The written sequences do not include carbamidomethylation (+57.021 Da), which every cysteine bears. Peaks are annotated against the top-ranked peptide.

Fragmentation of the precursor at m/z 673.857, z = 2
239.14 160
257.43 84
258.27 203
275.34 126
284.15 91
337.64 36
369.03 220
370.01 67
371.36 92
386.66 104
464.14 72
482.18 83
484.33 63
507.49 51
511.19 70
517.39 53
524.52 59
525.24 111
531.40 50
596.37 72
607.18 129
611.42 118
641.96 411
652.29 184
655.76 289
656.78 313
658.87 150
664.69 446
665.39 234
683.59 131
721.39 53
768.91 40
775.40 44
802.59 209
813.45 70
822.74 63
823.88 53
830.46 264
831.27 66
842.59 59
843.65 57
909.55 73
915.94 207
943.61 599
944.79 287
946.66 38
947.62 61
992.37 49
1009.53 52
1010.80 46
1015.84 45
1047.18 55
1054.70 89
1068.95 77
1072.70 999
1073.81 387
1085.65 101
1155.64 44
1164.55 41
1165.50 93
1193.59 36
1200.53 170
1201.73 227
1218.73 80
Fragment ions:
257.43 → y2-H2O
258.27 → y2-NH3
275.34 → y2
507.49 → b5-H2O
511.19 → y9 2+
517.39 → y4
525.24 → b5
683.59 → b7
721.39 → y6
802.59 → a8
813.45 → b8-NH3
822.74 → y7
830.46 → b8
831.27 → b8 M+1
943.61 → b9
944.79 → b9 M+1
1054.70 → b10-H2O
1072.70 → b10
1073.81 → b10 M+1
1200.53 → b11
Candidates: {"(+26.02)-RGSPTTGFIEQK": "85%", "something else": "15%"}
Modified residues: an acetaldehyde adduct on the N-terminus
Matched intensity: 45%
Cleavages seen: 8 of 11
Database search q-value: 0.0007
Species: Homo sapiens
Measured neutral mass: 1345.699 Da
Order taken from the database: R1-S3, P4-T5

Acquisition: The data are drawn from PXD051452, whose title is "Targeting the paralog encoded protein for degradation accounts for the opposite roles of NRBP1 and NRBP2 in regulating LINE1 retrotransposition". Sample: Homo sapiens. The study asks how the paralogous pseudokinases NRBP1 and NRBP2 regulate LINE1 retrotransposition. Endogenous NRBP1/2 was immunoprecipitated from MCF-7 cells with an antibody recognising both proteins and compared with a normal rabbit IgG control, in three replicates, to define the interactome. Sample details: strain: MCF-7; material: cells; extract: immunoprecipitate, in-gel trypsin digest. Proteolysis was carried out with trypsin. Fragment m/z values are accurate only to about 0.5.